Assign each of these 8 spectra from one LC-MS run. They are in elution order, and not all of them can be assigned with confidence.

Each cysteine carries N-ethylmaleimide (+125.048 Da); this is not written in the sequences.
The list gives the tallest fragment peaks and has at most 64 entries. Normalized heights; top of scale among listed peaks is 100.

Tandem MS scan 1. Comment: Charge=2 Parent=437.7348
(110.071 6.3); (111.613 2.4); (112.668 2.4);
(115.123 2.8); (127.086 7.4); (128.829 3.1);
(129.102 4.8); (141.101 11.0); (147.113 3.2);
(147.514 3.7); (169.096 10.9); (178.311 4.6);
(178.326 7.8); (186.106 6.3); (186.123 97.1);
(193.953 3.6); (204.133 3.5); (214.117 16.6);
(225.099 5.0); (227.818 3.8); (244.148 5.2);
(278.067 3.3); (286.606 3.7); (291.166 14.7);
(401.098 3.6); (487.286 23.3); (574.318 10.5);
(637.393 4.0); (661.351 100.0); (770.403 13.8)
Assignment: NVSSPVSGK (99%)
Matched intensity: 72%
Cleavage: one end was not made by the enzyme
Order not shown by the fragments: N1-V2, P5-V6
Peak labels: 129.102 (y1-H2O); 147.113 (y1); 186.123 (a2); 204.133 (y2); 214.117 (b2); 244.148 (y5^2+); 291.166 (y3); 487.286 (y5); 574.318 (y6); 661.351 (y7)

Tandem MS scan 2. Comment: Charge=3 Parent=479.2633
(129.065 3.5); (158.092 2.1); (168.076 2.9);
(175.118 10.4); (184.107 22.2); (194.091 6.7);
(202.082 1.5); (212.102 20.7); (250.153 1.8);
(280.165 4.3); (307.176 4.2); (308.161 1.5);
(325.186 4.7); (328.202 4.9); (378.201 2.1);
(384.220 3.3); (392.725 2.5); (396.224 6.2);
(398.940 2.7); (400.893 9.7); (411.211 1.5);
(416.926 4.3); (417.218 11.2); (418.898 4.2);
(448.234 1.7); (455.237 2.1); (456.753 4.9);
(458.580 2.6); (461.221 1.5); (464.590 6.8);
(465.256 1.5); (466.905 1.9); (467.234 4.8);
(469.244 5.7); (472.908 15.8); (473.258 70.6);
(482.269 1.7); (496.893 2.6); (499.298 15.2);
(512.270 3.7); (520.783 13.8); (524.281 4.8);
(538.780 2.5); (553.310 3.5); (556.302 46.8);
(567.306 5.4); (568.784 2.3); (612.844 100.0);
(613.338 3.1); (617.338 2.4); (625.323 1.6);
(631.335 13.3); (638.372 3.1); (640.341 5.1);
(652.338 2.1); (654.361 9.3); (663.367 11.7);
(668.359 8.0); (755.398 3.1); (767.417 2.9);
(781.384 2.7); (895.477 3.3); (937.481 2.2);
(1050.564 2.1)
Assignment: QT(-18.01)LAQQERPVQR (90%)
Matched intensity: 74%
Order not shown by the fragments: P9-V10
Peak labels: 158.092 (y1-NH3); 175.118 (y1); 184.107 (a2); 194.091 (b2-H2O); 212.102 (b2); 250.153 (y4^2+); 307.176 (b3-H2O); 308.161 (b3-NH3); 325.186 (b3); 328.202 (y5^2+); 392.725 (y6^2+); 396.224 (b4); 456.753 (y7^2+); 469.244 (b8^2+); 473.258 (precursor-H2O^3+); 482.269 (y4-NH3); 499.298 (y4); 512.270 (y8-NH3^2+); 520.783 (y8^2+); 524.281 (b5); 556.302 (y9^2+); 567.306 (b10^2+); 612.844 (y10^2+); 631.335 (b11^2+); 638.372 (y5-NH3); 652.338 (b6); 654.361 (y11^2+); 767.417 (y6-NH3); 781.384 (b7); 895.477 (y7-NH3); 937.481 (b8)

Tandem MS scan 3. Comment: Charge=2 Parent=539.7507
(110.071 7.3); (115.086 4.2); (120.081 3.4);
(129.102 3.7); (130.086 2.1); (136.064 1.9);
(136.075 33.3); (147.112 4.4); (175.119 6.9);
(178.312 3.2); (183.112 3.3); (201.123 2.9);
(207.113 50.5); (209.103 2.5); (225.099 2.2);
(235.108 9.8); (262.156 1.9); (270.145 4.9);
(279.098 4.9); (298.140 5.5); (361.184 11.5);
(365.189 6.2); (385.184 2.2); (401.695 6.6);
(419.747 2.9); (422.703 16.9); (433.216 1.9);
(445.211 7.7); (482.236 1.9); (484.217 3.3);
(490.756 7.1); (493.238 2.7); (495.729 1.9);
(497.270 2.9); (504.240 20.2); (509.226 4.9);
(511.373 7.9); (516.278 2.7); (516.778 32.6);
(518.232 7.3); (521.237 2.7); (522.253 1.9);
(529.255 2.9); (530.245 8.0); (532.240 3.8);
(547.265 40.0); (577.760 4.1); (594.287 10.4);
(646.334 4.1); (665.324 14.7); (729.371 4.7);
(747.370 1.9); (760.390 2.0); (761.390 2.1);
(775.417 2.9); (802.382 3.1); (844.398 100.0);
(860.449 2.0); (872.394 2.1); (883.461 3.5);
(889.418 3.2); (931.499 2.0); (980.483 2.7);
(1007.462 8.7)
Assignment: AYDT(-18.01)VWGER (85%); AYD(-18.01)TVWGER (5%)
These differ only in where the modification sits.
Matched intensity: 62%
Order not shown by the fragments: G7-E8
Peak labels for the first candidate: 136.075 (imm. Y); 175.119 (y1); 183.112 (internal T(-18.01)V); 207.113 (a2); 235.108 (b2); 279.098 (internal YD); 298.140 (internal DT(-18.01)V); 361.184 (y3); 365.189 (y6^2+); 422.703 (y7^2+); 484.217 (internal DT(-18.01)VW); 504.240 (y8^2+); 529.255 (y4-H2O); 532.240 (b5); 547.265 (y4); 646.334 (y5); 729.371 (y6); 844.398 (y7); 1007.462 (y8)

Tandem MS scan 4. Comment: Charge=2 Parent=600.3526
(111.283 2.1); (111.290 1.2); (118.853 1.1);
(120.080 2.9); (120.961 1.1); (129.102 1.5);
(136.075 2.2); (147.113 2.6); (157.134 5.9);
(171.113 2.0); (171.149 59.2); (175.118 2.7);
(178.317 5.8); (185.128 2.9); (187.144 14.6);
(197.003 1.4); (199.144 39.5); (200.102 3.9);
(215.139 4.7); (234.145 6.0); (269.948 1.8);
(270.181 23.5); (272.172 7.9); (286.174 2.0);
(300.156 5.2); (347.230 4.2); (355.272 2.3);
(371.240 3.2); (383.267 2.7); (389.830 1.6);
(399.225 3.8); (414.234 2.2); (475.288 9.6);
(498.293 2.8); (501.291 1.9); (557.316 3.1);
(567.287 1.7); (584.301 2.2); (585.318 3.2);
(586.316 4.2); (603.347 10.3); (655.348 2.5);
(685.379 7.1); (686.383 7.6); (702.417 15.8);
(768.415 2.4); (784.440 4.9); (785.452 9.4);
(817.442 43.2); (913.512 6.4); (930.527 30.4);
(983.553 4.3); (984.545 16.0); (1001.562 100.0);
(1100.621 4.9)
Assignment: VVALDVQGALSK (99%)
Matched intensity: 77%
Order not shown by the fragments: G8-A9
Peak labels: 129.102 (y1-H2O); 147.113 (y1); 157.134 (internal AL-CO); 171.113 (internal VA); 171.149 (a2); 185.128 (internal AL); 199.144 (b2); 234.145 (y2); 270.181 (b3); 300.156 (internal ALD); 347.230 (y3); 355.272 (a4); 383.267 (b4); 399.225 (internal VALD); 475.288 (y5); 498.293 (b5); 501.291 (y10^2+); 586.316 (y6-NH3); 603.347 (y6); 702.417 (y7); 817.442 (y8); 930.527 (y9); 983.553 (y10-H2O); 984.545 (y10-NH3); 1001.562 (y10)

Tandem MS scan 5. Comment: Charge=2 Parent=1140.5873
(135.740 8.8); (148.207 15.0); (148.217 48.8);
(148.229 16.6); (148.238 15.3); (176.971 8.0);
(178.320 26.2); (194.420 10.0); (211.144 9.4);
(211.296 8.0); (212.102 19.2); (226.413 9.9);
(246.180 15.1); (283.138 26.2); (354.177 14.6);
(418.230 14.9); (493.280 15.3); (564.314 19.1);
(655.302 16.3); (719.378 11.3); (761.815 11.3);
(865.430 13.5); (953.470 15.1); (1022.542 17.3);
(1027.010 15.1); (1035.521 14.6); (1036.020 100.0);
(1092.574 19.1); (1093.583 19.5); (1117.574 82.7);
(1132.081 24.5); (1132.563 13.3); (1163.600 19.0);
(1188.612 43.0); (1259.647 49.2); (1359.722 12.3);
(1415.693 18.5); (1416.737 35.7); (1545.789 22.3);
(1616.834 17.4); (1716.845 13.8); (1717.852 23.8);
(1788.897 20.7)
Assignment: PLPNAATAEGVAAPEATTTVGDVK (90%)
Matched intensity: 43%
Order not shown by the fragments: P1-L2, P3-A5, T7-V11, P14-V20, G21-D22, V23-K24
Peak labels: 211.144 (b2); 246.180 (y2); 283.138 (internal PNA); 354.177 (internal PNAA); 418.230 (y4); 493.280 (b5); 564.314 (b6); 719.378 (b8-NH3); 1027.010 (y22-NH3^2+); 1035.521 (y22^2+); 1092.574 (b12); 1093.583 (b12 isotope); 1117.574 (y11); 1132.081 (precursor-NH3^2+); 1163.600 (b13); 1188.612 (y12); 1259.647 (y13)

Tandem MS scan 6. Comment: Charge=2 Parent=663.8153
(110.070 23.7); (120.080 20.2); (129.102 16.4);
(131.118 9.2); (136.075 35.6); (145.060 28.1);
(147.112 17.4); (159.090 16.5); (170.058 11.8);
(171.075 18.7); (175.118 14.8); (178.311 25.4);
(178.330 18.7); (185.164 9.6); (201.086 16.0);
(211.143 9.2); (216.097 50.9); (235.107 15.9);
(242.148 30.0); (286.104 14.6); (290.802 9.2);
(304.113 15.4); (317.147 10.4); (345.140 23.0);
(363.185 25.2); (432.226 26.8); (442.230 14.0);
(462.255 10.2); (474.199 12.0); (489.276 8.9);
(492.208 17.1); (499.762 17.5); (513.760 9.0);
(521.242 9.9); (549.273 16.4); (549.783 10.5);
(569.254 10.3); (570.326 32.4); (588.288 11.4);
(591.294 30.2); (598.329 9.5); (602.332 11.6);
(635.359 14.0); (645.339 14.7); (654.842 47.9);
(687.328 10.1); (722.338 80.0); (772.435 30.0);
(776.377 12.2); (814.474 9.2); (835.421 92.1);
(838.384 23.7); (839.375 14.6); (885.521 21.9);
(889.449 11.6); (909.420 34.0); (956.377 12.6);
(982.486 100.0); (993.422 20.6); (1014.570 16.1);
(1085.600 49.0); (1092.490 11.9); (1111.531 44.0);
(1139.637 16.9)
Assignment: SGAEFLMEVTDK (99%)
Matched intensity: 40%
Cleavage: one end was not made by the enzyme
Order not shown by the fragments: S1-G2, T10-D11
Peak labels: 120.080 (imm. F); 129.102 (y1-H2O); 145.060 (b2); 147.112 (y1); 216.097 (b3); 345.140 (b4); 363.185 (y3); 462.255 (y4); 474.199 (b5-H2O); 492.208 (b5); 521.242 (internal EFLM); 591.294 (y5); 722.338 (y6); 835.421 (y7); 982.486 (y8); 1111.531 (y9)

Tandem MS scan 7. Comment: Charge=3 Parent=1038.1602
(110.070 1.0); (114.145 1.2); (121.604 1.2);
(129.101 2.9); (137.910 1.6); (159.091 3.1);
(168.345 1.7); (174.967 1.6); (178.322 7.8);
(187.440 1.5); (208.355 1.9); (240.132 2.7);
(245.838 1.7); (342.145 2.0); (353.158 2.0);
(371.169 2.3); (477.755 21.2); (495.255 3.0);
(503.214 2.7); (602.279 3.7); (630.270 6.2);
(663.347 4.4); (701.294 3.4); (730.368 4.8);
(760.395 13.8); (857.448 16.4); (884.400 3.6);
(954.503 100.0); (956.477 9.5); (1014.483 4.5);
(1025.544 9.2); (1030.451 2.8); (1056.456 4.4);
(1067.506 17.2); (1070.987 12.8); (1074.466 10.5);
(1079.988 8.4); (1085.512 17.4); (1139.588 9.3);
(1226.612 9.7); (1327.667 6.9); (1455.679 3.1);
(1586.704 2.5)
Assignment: EPEKPEEFVPSWMQATSNAPPPPAFSNK (90%)
Matched intensity: 82%
Order not shown by the fragments: E1-V9, P10-W12, Q14-A15, P23-A24, F25-K28
Peak labels: 129.101 (y1-H2O); 159.091 (imm. W); 353.158 (internal PSW-H2O); 371.169 (internal PSW); 477.755 (y9^2+); 495.255 (y4); 503.214 (internal PEEF); 602.279 (internal PEEFV); 630.270 (internal PSWMQ); 663.347 (y6); 760.395 (y7); 857.448 (y8); 884.400 (b15-H2O^2+); 954.503 (y9); 1014.483 (y19^2+); 1025.544 (y10); 1067.506 (b9-H2O); 1070.987 (b19-H2O^2+); 1079.988 (b19^2+); 1085.512 (b9); 1139.588 (y11); 1226.612 (y12); 1327.667 (y13); 1455.679 (b12); 1586.704 (b13)

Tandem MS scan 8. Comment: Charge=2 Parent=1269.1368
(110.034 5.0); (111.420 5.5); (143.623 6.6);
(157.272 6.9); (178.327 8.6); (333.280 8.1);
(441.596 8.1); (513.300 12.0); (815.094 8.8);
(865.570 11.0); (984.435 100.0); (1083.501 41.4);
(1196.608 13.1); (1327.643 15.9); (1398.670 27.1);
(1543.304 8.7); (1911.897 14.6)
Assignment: LGQTLLN(+0.98)GNNIAMIVPGRGPEDEQ (65%); LGQTLLNGN(+0.98)NIAMIVPGRGPEDEQ (15%); LGQTLLNGNN(+0.98)IAMIVPGRGPEDEQ (10%)
Peak labels for the first candidate: 513.300 (b5); 984.435 (y9); 1083.501 (y10); 1196.608 (y11); 1327.643 (y12); 1398.670 (y13); 1911.897 (y18)

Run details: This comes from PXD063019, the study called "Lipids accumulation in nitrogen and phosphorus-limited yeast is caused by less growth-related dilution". The study covers Yarrowia lipolytica and Rhodotorula toruloides. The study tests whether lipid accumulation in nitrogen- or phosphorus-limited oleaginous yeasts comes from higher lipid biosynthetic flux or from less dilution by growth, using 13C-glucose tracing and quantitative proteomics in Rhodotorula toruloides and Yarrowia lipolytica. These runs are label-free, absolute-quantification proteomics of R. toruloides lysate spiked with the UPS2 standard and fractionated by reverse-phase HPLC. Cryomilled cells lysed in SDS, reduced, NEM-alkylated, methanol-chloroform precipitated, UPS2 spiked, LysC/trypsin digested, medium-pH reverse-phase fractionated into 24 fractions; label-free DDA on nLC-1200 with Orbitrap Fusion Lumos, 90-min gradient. Sample conditions: strain: IFO0880; material: cells; method: label-free data-dependent acquisition, Orbitrap Fusion Lumos. Proteolytic enzyme: trypsin. The technique used to fragment the peptides was HCD.